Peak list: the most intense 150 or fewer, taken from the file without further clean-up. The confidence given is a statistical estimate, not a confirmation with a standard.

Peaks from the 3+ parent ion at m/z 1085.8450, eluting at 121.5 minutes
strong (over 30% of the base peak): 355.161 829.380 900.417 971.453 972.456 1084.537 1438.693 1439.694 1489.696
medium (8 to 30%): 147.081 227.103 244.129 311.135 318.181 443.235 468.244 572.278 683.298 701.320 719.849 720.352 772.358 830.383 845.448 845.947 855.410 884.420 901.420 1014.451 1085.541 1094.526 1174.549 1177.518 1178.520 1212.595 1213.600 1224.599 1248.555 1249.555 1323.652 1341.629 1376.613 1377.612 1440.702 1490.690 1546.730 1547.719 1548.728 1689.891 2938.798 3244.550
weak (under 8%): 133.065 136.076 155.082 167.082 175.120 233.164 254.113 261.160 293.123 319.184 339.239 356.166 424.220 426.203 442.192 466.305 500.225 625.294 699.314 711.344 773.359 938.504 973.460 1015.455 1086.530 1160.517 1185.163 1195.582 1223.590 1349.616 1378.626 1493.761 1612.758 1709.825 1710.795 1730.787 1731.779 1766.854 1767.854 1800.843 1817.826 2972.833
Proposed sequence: DSLGDFIEHYAQLGPSSPEQLAAGAEEGGGPR
Reliability: confident
Could also be: -
Elemental formula: C140H211N39O51
Theoretical neutral mass: 3254.5116 Da
Intensity explained: 73%
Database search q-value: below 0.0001
Organism: Homo sapiens
Stretches of unproven order: D1-H9, Q20-L21, G28-P31
Ion assignments: 136.076 imm. Y; 155.082 internal-GP; 175.120 y1; 227.103 internal-PE; 233.164 internal-FI-CO; 261.160 internal-FI; 355.161 b4-H2O; 356.166 b4-H2O 13C; 442.192 internal-SPEQ; 443.235 y5; 468.244 internal-PEQL; 500.225 internal-HYAQ; 572.278 y6; 701.320 y7; 711.344 y15-NH3++; 719.849 y15++; 720.352 y15++ 13C; 772.358 y8; 773.359 y8 13C; 829.380 y9; 830.383 y9 13C; 855.410 y18++; 900.417 y10; 901.420 y10 13C; 971.453 y11; 972.456 y11 13C; 973.460 y11 13C2; 1014.451 b9; 1015.455 b9 13C; 1177.518 b10; 1178.520 b10 13C; 1195.582 y13-NH3; 1212.595 y13; 1213.600 y13 13C; 1248.555 b11; 1249.555 b11 13C; 1341.629 y14; 1376.613 b12; 1377.612 b12 13C; 1378.626 b12 13C2; 1438.693 y15; 1439.694 y15 13C; 1440.702 y15 13C2; 1489.696 b13; 1490.690 b13 13C; 1546.730 b14; 1612.758 y17; 1709.825 y18; 1730.787 b16; 1731.779 b16 13C; 1817.826 b17

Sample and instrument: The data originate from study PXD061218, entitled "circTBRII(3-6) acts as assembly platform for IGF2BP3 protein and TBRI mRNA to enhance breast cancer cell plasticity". This one is from Homo sapiens. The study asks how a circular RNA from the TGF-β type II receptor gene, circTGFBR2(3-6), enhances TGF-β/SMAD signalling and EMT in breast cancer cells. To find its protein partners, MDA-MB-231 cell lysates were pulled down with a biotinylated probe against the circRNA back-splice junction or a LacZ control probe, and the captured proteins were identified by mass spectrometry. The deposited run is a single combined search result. RNA pull-down with biotinylated probes and streptavidin beads from MDA-MB-231 lysate; on-bead trypsin digestion; nano C18 LC-MS/MS (120 min gradient) on Orbitrap Exploris 480, data-dependent top 20 HCD. Experimental condition: strain: MDA-MB-231; material: cell lysate; extract: RNA pull-down with biotinylated antisense probe, on-bead tryptic digest. The digesting enzyme was trypsin. Instrument: Orbitrap Exploris 480, HCD.